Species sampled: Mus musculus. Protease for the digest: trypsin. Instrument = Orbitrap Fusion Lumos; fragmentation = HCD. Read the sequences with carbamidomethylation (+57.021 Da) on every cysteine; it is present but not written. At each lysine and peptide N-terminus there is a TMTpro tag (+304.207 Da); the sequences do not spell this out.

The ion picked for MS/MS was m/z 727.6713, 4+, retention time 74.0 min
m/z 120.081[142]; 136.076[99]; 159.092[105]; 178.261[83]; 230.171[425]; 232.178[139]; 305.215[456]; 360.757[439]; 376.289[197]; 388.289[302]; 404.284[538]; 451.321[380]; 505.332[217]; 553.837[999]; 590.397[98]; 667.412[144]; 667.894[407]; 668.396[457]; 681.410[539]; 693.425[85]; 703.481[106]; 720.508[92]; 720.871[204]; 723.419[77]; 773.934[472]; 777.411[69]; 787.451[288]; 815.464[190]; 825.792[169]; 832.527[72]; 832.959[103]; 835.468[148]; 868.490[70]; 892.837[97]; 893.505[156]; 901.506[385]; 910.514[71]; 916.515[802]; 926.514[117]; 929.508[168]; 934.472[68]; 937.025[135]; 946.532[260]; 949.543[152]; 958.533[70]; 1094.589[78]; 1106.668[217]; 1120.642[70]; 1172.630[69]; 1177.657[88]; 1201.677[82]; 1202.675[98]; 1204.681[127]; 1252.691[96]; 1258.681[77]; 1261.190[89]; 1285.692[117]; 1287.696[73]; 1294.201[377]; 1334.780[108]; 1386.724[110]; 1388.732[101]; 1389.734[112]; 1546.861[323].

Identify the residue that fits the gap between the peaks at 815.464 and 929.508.
Between the peaks lies a gap of 114.044, matching asparagine (N), for which the residue mass is 114.043.

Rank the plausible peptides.
1. VTYFNKPDIDAWELRK - 99%

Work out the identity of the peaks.
y6^2+ 553.837; b6^2+ 681.410; b1 404.284; y10^2+ 773.934; b3 668.396; tag ion 305.215; y3^2+ 360.757; y8^2+ 667.894; b10^2+ 901.506; y1 451.321; y10 1546.861; b8^2+ 787.451; b2 505.332; y6 1106.668; a1 376.289; b4 815.464; b5 929.508; y15^3+ 835.468; imm. F 120.081; b11^2+ 937.025; y8 1334.780; y3-17 703.481; imm. W 159.092; imm. Y 136.076; y2-17 590.397; y15^2+ 1252.691; y3 720.508; b13^2+ 1094.589; prec-17^4+ 723.419; y4-17 832.527; y13^2+ 1120.642